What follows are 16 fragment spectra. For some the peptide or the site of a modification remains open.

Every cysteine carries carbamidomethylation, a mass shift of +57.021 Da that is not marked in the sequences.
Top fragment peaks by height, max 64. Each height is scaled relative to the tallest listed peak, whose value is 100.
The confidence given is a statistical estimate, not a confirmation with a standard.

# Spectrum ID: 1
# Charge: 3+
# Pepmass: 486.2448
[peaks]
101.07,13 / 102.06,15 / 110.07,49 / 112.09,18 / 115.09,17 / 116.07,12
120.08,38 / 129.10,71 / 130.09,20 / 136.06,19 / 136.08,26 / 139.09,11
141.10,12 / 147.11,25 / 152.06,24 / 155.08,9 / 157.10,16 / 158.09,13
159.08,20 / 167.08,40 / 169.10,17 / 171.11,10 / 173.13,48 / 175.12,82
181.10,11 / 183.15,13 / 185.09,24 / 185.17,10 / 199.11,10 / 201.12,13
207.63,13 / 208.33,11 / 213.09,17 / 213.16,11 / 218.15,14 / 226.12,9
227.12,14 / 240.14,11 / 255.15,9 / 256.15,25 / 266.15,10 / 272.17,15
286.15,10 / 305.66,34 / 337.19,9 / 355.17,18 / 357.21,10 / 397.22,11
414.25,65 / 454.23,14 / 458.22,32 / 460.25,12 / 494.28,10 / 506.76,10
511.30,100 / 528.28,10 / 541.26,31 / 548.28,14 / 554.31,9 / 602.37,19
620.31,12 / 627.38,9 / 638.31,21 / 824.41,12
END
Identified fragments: no ion series assigned
Call: no peptide assigned
Precursor neutral mass: 1455.713 Da

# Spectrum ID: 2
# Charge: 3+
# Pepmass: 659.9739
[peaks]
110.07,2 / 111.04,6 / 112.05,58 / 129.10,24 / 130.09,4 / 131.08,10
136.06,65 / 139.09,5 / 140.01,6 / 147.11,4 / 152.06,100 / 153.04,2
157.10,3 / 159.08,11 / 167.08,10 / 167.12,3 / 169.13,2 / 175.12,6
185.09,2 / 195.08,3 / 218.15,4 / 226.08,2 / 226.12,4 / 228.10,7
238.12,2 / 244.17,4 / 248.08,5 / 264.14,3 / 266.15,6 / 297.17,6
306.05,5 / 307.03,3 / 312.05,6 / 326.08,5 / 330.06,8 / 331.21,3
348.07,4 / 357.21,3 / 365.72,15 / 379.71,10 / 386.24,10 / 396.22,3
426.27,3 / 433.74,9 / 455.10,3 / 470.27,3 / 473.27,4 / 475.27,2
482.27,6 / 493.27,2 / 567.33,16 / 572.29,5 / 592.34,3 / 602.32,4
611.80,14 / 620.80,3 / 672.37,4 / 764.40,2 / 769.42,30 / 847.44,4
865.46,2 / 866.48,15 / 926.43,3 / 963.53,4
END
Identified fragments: y1 +K at 147.11, y2 +A at 218.15, y4 +PA at 386.24, y5 +S at 473.27, y7 +AQ at 672.37, y8 +P at 769.42, y9 +P at 866.48, y9²⁺ at 433.74, y10 +P at 963.53, y10²⁺ at 482.27, b2 +SA at 159.08, b3 +S(+79.97) at 326.08, y1-H2O at 129.10, y1-NH3 at 130.09, b3-H3PO4 at 228.10, a2 at 131.08, internal PPA at 266.15, internal PVKT at 426.27
Call: SAS(+79.97)PVKTPS(+79.97)PPPAQSPAAK
Reliability: low
Next best: SAS(+79.97)PVKT(+79.97)PSPPPAQSPAAK, very low; SASPVKT(+79.97)PS(+79.97)PPPAQSPAAK, very low
The peaks do not settle the modification site.
Precursor neutral mass: 1976.900 Da

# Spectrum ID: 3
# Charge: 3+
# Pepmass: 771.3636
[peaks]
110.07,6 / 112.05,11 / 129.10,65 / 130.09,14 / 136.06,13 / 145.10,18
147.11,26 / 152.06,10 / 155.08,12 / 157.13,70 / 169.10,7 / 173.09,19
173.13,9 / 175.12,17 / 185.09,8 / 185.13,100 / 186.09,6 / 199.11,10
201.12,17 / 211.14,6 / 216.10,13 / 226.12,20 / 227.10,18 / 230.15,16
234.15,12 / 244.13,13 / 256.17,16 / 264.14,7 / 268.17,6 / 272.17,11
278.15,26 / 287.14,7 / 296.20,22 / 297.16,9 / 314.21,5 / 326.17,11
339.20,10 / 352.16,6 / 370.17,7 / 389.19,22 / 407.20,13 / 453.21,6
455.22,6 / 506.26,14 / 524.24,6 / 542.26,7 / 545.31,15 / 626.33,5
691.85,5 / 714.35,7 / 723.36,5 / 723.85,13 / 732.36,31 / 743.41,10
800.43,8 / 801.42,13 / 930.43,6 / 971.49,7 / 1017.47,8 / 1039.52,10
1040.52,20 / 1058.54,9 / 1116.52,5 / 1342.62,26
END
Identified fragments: y1 +K at 147.11, y2 +M at 278.15, y3 +E at 407.20, y4 +V at 506.26, y6 +PE at 732.36, b2 +LA at 185.13, b3 +A at 256.17, y1-H2O at 129.10, y1-NH3 at 130.09, y3-H2O at 389.19, y6-H2O at 714.35, y8-H3PO4 at 930.43, y9-H3PO4 at 1017.47, y10-H3PO4 at 1116.52, y12-H3PO4 at 1342.62, b4-H2O at 339.20, a2 at 157.13, internal AT-CO at 145.10, internal AT-H2O at 155.08, internal AT at 173.09, internal AN at 186.09, internal PE-CO at 199.11, internal NT at 216.10, internal AAT-H2O at 226.12, internal PE at 227.10, internal TK at 230.15, internal AAT at 244.13, internal TAN at 287.14, internal PEV at 326.17, internal PEVE at 455.22
Call: LAATANTTKPEVSES(+79.97)PEVEMK
Reliability: medium
Next best: LAATANTTKPEVS(+79.97)ESPEVEMK, very low
The peaks do not settle the modification site.
Precursor neutral mass: 2311.069 Da

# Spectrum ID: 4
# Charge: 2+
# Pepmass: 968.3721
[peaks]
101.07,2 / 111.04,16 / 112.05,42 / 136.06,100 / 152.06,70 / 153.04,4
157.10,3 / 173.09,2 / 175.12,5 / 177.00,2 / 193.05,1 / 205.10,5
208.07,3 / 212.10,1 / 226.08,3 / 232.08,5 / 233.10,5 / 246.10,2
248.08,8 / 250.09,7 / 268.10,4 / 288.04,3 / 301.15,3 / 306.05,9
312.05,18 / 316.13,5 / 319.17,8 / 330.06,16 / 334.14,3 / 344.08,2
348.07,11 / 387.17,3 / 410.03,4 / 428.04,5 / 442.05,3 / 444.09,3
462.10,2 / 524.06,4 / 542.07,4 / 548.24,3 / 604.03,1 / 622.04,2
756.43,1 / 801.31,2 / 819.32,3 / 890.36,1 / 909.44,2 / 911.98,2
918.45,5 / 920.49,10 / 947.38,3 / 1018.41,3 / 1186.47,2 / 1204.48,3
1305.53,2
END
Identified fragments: no ion series assigned
Call: no reliable match
Precursor neutral mass: 1934.730 Da

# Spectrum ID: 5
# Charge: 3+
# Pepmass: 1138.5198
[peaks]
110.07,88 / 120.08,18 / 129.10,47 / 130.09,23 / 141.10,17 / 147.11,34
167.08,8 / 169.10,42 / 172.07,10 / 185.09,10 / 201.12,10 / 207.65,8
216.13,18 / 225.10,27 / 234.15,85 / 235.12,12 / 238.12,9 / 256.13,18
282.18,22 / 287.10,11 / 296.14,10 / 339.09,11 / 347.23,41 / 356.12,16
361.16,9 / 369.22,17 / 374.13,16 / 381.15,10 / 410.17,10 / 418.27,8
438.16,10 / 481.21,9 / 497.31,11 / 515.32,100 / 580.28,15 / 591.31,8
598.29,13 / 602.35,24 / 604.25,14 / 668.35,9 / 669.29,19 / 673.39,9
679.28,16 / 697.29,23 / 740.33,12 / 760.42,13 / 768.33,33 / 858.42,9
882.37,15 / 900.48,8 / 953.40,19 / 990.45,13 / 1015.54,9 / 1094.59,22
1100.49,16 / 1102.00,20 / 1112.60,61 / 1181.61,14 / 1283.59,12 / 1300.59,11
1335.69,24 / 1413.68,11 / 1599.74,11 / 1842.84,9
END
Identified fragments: no ion series assigned
Call: not identified
Precursor neutral mass: 3412.538 Da

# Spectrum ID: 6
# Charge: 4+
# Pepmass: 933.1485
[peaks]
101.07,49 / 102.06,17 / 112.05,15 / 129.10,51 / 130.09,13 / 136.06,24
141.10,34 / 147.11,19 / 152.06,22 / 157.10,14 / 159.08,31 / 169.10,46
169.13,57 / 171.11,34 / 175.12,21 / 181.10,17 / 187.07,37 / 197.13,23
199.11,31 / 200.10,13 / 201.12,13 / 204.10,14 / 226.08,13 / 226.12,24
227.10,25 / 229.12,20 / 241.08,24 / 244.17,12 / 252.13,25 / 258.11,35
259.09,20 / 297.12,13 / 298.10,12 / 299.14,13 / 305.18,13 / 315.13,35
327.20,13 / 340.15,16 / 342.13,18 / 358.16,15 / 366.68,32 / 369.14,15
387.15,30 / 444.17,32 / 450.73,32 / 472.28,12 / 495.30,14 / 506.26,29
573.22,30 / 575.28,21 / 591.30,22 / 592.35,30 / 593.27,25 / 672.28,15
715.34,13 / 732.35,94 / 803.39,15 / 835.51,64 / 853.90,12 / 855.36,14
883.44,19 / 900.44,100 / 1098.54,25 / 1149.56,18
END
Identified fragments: no ion series assigned
Call: unassigned
Precursor neutral mass: 3728.565 Da

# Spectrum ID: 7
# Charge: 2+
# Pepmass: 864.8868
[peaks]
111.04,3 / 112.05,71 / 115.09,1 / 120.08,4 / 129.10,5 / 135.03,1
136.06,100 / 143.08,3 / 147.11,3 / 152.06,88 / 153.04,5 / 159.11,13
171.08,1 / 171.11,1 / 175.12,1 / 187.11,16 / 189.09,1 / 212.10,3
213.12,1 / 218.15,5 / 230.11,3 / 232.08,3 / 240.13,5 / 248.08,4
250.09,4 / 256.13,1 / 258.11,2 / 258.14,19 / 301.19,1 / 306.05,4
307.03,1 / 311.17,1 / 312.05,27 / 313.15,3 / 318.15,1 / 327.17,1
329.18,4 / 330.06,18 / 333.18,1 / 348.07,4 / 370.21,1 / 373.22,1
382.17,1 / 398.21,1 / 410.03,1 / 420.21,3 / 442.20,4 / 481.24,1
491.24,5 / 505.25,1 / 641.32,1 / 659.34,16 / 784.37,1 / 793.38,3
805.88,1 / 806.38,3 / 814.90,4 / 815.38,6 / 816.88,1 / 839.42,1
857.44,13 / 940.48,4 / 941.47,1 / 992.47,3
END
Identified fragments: y1 +K at 147.11, y2 +A at 218.15, y3 +D at 333.18, y4 +S at 420.21, y5 +A at 491.24, y7 +PA at 659.34, y9 +PT at 857.44, b2 +SV at 187.11, b3 +A at 258.14, b4 +A at 329.18, y1-H2O at 129.10, y9-H2O at 839.42, y10-H3PO4 at 940.48, b3-H2O at 240.13, b4-H2O at 311.17, b5-H2O at 398.21, a2 at 159.11, a4 at 301.19, internal AAS-H2O at 212.10, internal AAS at 230.11, internal PAAS at 327.17, internal PAASD at 442.20, y10-H3PO4 isotope at 941.47
Call: SVAASTSST(+79.97)PTPAASDAK
Reliability: medium
Next best: SVAASTSS(+79.97)TPTPAASDAK, very low; SVAASTS(+79.97)STPTPAASDAK, very low; SVAAS(+79.97)TSSTPTPAASDAK, very low
The peaks do not settle the modification site.
Precursor neutral mass: 1727.759 Da

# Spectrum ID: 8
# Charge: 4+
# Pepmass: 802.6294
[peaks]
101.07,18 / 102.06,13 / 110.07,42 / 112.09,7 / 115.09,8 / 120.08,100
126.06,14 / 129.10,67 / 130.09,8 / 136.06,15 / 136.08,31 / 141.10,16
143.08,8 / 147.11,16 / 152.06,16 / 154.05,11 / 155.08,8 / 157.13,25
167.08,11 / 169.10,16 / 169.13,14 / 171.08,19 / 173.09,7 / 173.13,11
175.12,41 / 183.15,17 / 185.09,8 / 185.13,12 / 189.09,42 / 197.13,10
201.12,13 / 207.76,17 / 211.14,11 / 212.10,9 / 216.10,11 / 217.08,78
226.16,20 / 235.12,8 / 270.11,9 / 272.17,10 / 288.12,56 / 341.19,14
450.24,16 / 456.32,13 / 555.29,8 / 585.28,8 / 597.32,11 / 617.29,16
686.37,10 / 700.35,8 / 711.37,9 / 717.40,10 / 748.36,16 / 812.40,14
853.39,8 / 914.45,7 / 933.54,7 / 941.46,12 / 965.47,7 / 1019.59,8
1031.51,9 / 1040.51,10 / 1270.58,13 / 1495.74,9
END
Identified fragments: no ion series assigned
Call: unidentified
Precursor neutral mass: 3206.488 Da

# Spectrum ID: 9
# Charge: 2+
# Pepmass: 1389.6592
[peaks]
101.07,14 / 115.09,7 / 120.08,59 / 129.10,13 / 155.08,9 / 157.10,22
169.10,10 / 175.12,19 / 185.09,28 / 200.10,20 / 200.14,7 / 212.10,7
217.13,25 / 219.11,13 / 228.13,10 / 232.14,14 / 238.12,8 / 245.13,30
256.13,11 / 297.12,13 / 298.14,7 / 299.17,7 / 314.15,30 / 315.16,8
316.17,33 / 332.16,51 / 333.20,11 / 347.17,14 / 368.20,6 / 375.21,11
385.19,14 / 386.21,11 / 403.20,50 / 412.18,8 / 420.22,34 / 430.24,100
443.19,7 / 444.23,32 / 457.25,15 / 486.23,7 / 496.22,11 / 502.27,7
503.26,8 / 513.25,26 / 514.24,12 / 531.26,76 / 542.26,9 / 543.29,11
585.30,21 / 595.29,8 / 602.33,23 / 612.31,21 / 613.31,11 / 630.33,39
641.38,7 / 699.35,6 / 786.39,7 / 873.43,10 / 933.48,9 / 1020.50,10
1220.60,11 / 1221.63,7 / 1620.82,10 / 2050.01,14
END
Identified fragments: no ion series assigned
Call: unknown
Precursor neutral mass: 2777.304 Da

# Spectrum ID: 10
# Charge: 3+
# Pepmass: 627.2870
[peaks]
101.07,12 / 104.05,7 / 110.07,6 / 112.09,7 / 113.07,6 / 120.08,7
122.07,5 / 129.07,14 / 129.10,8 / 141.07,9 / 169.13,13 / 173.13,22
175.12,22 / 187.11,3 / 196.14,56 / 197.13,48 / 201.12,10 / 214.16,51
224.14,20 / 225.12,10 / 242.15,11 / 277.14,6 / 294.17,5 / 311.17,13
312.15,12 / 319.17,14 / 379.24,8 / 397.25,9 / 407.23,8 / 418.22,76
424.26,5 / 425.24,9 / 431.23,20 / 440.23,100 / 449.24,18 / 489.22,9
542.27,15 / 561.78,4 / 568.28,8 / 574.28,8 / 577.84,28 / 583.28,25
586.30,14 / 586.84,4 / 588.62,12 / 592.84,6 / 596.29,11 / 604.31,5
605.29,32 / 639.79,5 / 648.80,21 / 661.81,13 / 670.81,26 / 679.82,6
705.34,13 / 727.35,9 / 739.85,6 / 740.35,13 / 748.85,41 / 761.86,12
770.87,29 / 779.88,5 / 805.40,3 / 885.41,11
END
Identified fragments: y1 +R at 175.12, y3 +SG at 319.17, y8²⁺ at 489.22, b2 +QL at 242.15, y6-H3PO4 at 586.30, y8-H3PO4²⁺ at 440.23, y10-H3PO4²⁺ at 561.78, y11-H3PO4²⁺ at 605.29, y12-H3PO4²⁺ at 670.81, y13-H3PO4²⁺ at 727.35, y14-H3PO4²⁺ at 770.87, b2-H2O at 224.14, b2-NH3 at 225.12, b3-H2O at 311.17, b3-NH3 at 312.15, b4-H2O at 424.26, b4-NH3 at 425.24, b8-H2O at 885.41, a1 at 101.07, a2 at 214.16, internal LS-CO at 173.13, internal LS at 201.12, internal HR at 294.17, Imm-M at 104.05, Imm-H at 110.07, Imm-R-NH3 at 112.09
Call: QLSLMSQDHRPTS(+79.97)SGR
Reliability: medium
Next best: QLSLMSQDHRPT(+79.97)SSGR, very low
The peaks do not settle the modification site.
Precursor neutral mass: 1878.839 Da

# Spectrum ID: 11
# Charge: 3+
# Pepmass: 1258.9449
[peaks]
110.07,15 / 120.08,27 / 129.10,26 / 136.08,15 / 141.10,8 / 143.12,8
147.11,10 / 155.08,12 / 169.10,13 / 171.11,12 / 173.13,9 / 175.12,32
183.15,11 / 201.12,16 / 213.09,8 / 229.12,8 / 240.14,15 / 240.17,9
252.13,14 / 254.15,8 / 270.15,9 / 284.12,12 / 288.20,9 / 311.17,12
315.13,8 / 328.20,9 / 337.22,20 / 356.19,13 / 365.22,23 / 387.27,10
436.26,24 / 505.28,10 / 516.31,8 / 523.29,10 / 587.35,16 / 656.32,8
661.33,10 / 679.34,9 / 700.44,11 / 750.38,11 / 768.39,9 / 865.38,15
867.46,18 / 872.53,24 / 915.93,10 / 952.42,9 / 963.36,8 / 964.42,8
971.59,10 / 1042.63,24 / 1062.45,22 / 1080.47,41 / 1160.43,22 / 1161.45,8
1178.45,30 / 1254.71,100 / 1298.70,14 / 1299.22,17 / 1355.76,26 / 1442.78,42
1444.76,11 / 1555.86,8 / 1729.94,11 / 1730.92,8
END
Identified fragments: no ion series assigned
Call: no confident match
Precursor neutral mass: 3773.813 Da

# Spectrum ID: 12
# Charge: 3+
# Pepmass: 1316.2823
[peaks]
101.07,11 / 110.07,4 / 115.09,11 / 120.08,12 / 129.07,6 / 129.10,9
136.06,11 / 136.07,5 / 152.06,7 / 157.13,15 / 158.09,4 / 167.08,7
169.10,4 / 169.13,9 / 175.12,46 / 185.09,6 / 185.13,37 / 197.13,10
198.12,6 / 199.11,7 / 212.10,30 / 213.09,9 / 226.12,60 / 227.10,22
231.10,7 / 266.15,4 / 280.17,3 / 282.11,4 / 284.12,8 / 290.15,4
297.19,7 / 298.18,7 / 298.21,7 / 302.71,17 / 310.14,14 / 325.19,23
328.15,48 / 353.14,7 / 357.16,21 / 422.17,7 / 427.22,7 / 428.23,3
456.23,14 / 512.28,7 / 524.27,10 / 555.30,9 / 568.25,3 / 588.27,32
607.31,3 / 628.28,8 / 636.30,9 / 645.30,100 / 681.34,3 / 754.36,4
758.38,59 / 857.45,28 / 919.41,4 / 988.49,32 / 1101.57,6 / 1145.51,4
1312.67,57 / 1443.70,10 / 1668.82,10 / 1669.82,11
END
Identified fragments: no ion series assigned
Call: no confident match
Precursor neutral mass: 3945.825 Da

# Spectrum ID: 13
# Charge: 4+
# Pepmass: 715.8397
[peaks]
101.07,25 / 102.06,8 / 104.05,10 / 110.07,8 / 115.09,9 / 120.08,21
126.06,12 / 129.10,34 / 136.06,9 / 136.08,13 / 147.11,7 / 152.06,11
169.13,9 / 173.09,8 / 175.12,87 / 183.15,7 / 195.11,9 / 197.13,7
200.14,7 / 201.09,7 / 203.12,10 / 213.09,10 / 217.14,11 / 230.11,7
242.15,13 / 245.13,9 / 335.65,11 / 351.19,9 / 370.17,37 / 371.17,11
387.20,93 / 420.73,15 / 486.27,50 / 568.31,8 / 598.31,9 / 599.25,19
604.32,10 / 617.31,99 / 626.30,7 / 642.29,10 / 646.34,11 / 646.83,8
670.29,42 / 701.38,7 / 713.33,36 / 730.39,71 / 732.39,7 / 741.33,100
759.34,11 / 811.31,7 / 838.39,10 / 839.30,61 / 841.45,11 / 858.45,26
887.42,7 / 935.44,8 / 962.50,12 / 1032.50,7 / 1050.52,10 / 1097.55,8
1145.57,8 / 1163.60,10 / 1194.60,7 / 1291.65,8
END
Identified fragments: no ion series assigned
Call: unknown
Precursor neutral mass: 2859.330 Da

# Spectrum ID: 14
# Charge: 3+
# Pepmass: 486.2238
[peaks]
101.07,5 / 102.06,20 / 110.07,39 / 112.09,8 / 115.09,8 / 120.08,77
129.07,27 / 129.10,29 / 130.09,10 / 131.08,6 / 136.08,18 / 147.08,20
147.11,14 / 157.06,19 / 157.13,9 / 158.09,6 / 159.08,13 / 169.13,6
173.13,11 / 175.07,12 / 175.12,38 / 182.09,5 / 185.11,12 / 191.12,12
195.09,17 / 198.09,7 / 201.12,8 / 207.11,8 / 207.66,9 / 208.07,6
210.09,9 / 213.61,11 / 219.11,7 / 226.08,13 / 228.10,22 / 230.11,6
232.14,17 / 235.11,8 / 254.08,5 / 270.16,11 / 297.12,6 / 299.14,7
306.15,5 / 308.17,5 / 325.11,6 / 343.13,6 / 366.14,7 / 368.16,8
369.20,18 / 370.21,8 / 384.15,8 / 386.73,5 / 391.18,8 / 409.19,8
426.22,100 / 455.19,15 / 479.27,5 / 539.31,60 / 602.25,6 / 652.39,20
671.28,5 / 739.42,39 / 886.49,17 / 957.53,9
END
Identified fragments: y1 +R at 175.12, y2 +G at 232.14, y3 +H at 369.20, y3²⁺ at 185.11, y4 +G at 426.22, y4²⁺ at 213.61, y5 +L at 539.31, y5²⁺ at 270.16, y6 +L at 652.39, y7 +S at 739.42, y7²⁺ at 370.21, y8 +F at 886.49, y9 +A at 957.53, y9²⁺ at 479.27, b2 +SS at 175.07, y1-NH3 at 158.09, y4-NH3 at 409.19, b2-H2O at 157.06, a2 at 147.08, internal SA-CO at 131.08, internal SA at 159.08, internal SL-CO at 173.13, internal AF-CO at 191.12, internal GH at 195.09, internal SL at 201.12, internal FS-CO at 207.11, internal AF at 219.11, internal SAA at 230.11, internal FS at 235.11, internal AFS at 306.15, internal LGH at 308.17, Imm-H at 110.07, Imm-R-NH3 at 112.09, Imm-F at 120.08
Call: SSS(+79.97)SAAFSLLGHGR
Reliability: very low
Next best: SS(+79.97)SSAAFSLLGHGR, very low; SSSS(+79.97)AAFSLLGHGR, very low; S(+79.97)SSSAAFSLLGHGR, very low
The peaks do not settle the modification site.
Precursor neutral mass: 1455.650 Da

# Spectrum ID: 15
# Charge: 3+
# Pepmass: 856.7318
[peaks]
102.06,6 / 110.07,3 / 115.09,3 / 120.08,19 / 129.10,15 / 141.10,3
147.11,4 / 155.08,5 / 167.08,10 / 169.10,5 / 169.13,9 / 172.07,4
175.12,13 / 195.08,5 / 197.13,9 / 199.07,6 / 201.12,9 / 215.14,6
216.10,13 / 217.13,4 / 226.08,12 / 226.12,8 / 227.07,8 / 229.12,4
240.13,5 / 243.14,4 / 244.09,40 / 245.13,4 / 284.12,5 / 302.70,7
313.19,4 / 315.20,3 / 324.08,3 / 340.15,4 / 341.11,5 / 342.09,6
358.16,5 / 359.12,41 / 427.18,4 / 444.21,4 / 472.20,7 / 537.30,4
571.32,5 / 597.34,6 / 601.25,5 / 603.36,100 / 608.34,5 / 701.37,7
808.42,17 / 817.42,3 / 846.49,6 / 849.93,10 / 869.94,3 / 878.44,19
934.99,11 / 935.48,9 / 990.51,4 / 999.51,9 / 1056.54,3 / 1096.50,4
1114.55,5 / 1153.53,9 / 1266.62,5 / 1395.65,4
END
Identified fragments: no ion series assigned
Call: not identified
Precursor neutral mass: 2567.174 Da

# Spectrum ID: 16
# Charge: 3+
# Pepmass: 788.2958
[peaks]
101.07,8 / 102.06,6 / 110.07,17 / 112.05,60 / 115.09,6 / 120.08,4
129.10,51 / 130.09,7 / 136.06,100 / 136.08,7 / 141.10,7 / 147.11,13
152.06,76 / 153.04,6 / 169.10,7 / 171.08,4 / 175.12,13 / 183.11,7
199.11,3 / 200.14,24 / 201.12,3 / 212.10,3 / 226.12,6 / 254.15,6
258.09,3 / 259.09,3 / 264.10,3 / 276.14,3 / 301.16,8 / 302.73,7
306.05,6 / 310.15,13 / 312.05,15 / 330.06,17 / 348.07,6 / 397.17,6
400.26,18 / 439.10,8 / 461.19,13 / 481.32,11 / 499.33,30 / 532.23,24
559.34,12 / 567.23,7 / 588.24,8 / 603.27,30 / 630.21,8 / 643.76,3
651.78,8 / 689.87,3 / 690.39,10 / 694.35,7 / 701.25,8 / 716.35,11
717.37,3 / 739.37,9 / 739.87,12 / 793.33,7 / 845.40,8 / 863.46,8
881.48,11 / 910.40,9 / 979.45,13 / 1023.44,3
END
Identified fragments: y1 +R at 175.12, y5 at 630.21, y6 +A at 701.25, b3 +TAH at 310.15, b5 +PC at 567.23, b7 +PE at 793.33, b7²⁺ at 397.17, b9 +TE at 1023.44, y3-H3PO4 at 301.16, y4-H3PO4 at 461.19, y5-H3PO4 at 532.23, y6-H3PO4 at 603.27, y7-H3PO4 at 716.35, y8-H3PO4 at 845.40, Imm-E at 102.06, Imm-H at 110.07, y7-H3PO4 isotope at 717.37
Call: TAHPCPETES(+79.97)TEELAACGS(+79.97)R
Reliability: low
Next best: TAHPCPETEST(+79.97)EELAACGS(+79.97)R, very low; TAHPCPET(+79.97)ESTEELAACGS(+79.97)R, very low
The peaks do not settle the modification site.
Precursor neutral mass: 2361.866 Da

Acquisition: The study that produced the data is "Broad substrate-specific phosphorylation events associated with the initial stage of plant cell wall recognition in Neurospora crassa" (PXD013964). Origin (species): Neurospora crassa. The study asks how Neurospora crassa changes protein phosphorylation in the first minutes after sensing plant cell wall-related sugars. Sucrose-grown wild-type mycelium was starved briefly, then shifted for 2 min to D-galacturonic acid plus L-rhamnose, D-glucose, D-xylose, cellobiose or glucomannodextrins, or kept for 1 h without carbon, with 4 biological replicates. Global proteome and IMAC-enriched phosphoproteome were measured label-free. The spectra were recorded on Q Exactive.